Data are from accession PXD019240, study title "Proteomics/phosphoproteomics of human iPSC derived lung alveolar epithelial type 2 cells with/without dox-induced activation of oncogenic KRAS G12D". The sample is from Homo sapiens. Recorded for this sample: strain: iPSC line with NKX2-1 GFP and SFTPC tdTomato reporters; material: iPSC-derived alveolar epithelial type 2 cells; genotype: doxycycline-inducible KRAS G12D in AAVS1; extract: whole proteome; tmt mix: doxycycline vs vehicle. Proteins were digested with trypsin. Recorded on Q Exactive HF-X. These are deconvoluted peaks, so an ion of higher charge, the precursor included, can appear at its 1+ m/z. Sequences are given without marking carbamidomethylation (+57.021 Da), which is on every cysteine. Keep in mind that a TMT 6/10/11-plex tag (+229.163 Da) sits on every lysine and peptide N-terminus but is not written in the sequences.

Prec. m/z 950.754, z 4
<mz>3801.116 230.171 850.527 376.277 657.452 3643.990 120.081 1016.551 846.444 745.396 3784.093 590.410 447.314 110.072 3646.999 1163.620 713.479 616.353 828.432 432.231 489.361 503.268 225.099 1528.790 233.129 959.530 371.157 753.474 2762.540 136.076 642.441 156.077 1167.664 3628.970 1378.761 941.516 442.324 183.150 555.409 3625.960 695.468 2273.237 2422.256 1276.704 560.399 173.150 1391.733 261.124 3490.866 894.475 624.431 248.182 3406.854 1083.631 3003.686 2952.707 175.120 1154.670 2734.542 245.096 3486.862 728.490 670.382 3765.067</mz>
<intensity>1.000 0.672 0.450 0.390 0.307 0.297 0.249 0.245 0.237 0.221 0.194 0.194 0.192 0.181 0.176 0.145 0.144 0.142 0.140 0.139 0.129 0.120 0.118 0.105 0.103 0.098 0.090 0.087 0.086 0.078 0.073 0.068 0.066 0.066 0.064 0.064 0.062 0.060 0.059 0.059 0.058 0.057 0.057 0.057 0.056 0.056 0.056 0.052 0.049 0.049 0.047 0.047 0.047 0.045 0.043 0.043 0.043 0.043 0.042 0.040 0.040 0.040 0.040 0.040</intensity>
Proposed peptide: SDALETLGFLN[+0.9840]HYQMKNPNGPYPYTLK (good)
Modifications: deamidation on N11
Calculated monoisotopic mass: 3798.9900 Da
Matched intensity: 53%
Cleavages seen: 18 of 26
From protein: Heterogeneous nuclear ribonucleoprotein L (HNRNPL, P14866)
Taxon: Homo sapiens
Fragment ions: 376.277 y1+; 489.361 y2+; 590.410 y3+; 753.474 y4+; 850.527 y5+; 1167.664 y8+; 1378.761 y10+; 432.231 b2+; 503.268 b3+; 616.353 b4+; 745.396 b5+; 846.444 b6+; 959.530 b7+; 1016.551 b8+; 1163.620 b9+; 1276.704 b10+; 1391.733 b11+; 1528.790 b12+; 2422.256 b17+; 828.432 b6-H2O+; 941.516 b7-H2O+; 233.129 internal-PY-CO; 261.124 internal-PY; 110.072 H immonium; 120.081 F immonium; 136.076 Y immonium; 230.171 intact tag